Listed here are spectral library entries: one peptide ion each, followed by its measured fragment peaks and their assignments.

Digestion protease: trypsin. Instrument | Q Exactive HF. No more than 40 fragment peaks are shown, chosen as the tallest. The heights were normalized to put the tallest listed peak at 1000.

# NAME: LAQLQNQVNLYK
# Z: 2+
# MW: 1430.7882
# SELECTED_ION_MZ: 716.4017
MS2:
101.071 | 334 [imm(Q)]
120.080 | 256
129.102 | 478 [y1-H2O]
136.075 | 145 [imm(Y)]
147.112 | 306 [y1]
175.118 | 462
179.107 | 138
183.148 | 148
185.128 | 268 [b2]
199.179 | 281
201.123 | 107
215.138 | 128
227.175 | 122
229.117 | 130
230.112 | 374
244.092 | 149
244.164 | 285
262.139 | 286
303.311 | 344
310.175 | 129 [y2]
313.186 | 463 [b3]
342.178 | 116 [internal-NQV]
342.200 | 1000
375.223 | 262
384.150 | 123
403.184 | 108
443.234 | 282
488.306 | 127
537.300 | 121 [y4]
608.234 | 106
636.369 | 142 [y5]
643.348 | 138
723.257 | 147
832.449 | 328
878.469 | 302 [y7]
931.517 | 329
933.391 | 112
989.500 | 117 [y8-NH3]
1006.528 | 165 [y8]
1119.609 | 135 [y9]
Confidence in the match: 99%

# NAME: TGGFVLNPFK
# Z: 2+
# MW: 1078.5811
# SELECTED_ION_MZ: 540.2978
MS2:
120.081 | 1000 [imm(F)]
129.102 | 271 [y1-H2O]
131.081 | 230 [a2]
133.086 | 86
136.075 | 404
147.113 | 294 [y1]
159.076 | 563 [b2]
169.134 | 95
173.128 | 82
175.119 | 449
177.102 | 96
185.164 | 98 [internal-VL-CO]
187.144 | 70
197.128 | 93
199.180 | 175
201.123 | 234
213.159 | 100 [internal-VL]
216.097 | 452 [b3]
217.064 | 94
217.134 | 107
228.134 | 230 [internal-LN]
245.059 | 85
274.186 | 335
303.336 | 203
308.171 | 121
314.169 | 71
335.171 | 352 [a4]
363.165 | 84 [b4]
364.130 | 115
391.233 | 669 [y3]
412.254 | 116
488.251 | 99 [y4-NH3]
505.275 | 250 [y4]
522.269 | 77
618.362 | 374 [y5]
688.396 | 246
717.430 | 428 [y6]
864.492 | 91 [y7]
921.518 | 242 [y8]
978.534 | 104 [y9]
Confidence in the match: 99%

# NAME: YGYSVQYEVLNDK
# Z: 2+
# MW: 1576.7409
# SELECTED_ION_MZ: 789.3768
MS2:
120.081 | 54
129.102 | 110 [y1-H2O]
136.075 | 1000 [imm(Y)]
147.112 | 104 [y1]
175.118 | 80
183.149 | 45
187.107 | 52 [internal-SV]
193.097 | 90 [a2]
201.123 | 121 [internal-EV-CO]
214.906 | 69
221.091 | 207 [b2]
228.134 | 69 [internal-VQ]
229.118 | 127 [internal-EV]
235.074 | 58
251.102 | 74 [internal-YS]
262.139 | 100 [y2]
290.113 | 70 [internal-GYS-H2O]
308.123 | 55 [internal-GYS]
332.160 | 79
359.155 | 75 [y3-NH3]
376.181 | 260 [y3]
384.155 | 83 [b3]
389.180 | 110
453.176 | 129 [b4-H2O]
471.184 | 51 [b4]
472.238 | 57 [y4-NH3]
489.265 | 222 [y4]
588.335 | 150 [y5]
640.312 | 51
717.375 | 123 [y6]
719.333 | 160
880.439 | 248 [y7]
929.468 | 83
930.476 | 124
990.490 | 51 [y8-H2O]
991.473 | 171 [y8-NH3]
1008.497 | 187 [y8]
1107.567 | 116 [y9]
1194.596 | 218 [y10]
1279.612 | 51
Confidence in the match: 99%